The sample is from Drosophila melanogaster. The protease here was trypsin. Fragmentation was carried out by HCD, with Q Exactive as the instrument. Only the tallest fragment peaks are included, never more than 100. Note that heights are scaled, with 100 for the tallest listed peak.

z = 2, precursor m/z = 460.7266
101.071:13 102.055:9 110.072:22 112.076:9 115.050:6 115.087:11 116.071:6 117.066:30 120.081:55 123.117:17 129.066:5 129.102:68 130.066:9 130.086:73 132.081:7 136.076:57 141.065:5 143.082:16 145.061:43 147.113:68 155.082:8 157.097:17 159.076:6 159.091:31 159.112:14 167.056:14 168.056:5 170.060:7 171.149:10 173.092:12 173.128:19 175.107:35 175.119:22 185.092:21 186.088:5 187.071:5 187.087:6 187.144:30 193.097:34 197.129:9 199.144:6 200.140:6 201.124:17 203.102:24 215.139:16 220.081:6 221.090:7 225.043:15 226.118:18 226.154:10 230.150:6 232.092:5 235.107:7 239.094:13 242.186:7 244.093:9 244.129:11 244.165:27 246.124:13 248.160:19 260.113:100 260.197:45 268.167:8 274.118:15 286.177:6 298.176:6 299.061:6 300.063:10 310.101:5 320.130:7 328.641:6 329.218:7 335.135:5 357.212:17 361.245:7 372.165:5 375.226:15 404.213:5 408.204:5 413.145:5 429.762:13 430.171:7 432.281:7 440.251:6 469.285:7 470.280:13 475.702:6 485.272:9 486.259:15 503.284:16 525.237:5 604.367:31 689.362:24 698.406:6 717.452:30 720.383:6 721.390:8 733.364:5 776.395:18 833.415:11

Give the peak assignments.
y1 +K (147.113) | y2 +L (260.197) | y3 +D (375.226) | y4 +Q (503.284) | y5 +W (689.362) | y6 +S (776.395) | y7 +G (833.415) | b2 +SG (145.061) | b3 +S (232.092) | y1-18 (129.102) | y1-17 (130.086) | y2-18 (242.186) | y3-18 (357.212) | y4-18 (485.272) | y4-17 (486.259) | y7-18^2+ (408.204) | a2 (117.066) | WQD internal (430.171) | imm. Q (101.071) | imm. W (159.091)

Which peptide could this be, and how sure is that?
- SGSWQDLK, 99%

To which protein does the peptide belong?
LD40489p (SF2, Q9V3W7), residues 125 to 132.